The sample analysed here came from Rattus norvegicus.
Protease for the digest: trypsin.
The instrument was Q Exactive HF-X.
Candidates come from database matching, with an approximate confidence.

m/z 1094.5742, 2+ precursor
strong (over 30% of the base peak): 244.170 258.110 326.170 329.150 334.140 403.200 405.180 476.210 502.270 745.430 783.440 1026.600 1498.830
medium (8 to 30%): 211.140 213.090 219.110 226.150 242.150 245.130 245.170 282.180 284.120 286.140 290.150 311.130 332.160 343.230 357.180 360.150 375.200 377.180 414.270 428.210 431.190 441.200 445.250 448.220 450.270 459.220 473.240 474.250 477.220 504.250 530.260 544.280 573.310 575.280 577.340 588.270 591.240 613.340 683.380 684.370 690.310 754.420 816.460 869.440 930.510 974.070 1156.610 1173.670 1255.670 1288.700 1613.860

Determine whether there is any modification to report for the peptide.
Negative.

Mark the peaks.
244.170 -> y2, 343.230 -> y3, 414.270 -> y4, 577.340 -> y5, 745.430 -> y7, 816.460 -> y8, 1026.600 -> y10, 1173.670 -> y11, 1288.700 -> y12, 1498.830 -> y14, 1613.860 -> y15, 219.110 -> b2, 334.140 -> b3, 405.180 -> b4, 476.210 -> b5, 575.280 -> b6, 690.310 -> b7, 377.180 -> a4, 448.220 -> a5, 242.150 -> int(AAV), 258.110 -> int(ADA), 282.180 -> int(PLA), 286.140 -> int(AVD), 326.170 -> int(DPI), 332.160 -> int(PAY), 357.180 -> int(DAAV), 403.200 -> int(APAY), 441.200 -> int(DPID), 450.270 -> int(PLAPA), 473.240 -> int(PIDF), 502.270 -> int(PAYAV), 683.380 -> int(PIDFPL)

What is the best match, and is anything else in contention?
FADAAVDPIDFPLAPAYAVPK [firm, 99%]

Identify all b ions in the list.
b2, b3, b4, b5, b6 and b7.

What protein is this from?
Acetyl-CoA acetyltransferase, mitochondrial (Acat1, P17764), residues 312 to 332.

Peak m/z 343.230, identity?
m/z 343.230 is y3: the last 3 residues (VPK), charge 1+.